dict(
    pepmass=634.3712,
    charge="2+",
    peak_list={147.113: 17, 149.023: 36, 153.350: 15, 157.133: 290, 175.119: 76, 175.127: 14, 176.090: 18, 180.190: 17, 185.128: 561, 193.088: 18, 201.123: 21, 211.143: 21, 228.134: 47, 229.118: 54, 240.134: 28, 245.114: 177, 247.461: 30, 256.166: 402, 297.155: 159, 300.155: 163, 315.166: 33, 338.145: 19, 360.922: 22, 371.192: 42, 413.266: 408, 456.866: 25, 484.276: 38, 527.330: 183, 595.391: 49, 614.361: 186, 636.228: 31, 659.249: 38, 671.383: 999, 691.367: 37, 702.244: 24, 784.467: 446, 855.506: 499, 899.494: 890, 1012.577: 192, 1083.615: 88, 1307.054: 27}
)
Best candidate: ALALDLGSPAALR (99%)
Calculated monoisotopic mass: 1266.7296 Da
Share of listed intensity explained: 72%
Backbone bonds with an ion: 8 of 12
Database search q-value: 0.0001
From protein: Rho guanine nucleotide exchange factor 40 (Arhgef40, Q3UPH7)
Protein's organism: Mus musculus
Neutral mass: 1266.728 Da
Residues the ladder does not order: A1-L2, P9-L12
Interpreted peaks: a2 157.133; y1 175.119; b2 185.128; internal LD-CO 201.123; internal LD 229.118; internal PAA 240.134; b3 256.166; internal ALD 300.155; b5 484.276; y5 527.330; y6 614.361; y7 671.383; y8 784.467; y9 899.494; y10 1012.577; y11 1083.615

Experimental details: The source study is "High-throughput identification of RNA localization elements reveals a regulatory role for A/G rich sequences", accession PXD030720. Sample source (organism): Mus musculus. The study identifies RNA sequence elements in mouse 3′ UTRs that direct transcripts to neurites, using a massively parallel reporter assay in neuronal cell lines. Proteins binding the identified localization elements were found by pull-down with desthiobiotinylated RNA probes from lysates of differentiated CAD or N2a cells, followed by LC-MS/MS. The sample: material: RNA pull-down eluate from differentiated neuronal cell lysate; extract: desthiobiotinylated RNA affinity purification. enzyme=trypsin. Instrument = Q Exactive HF. Processing: isotope clusters collapsed and converted to charge 1; other peaks left as measured.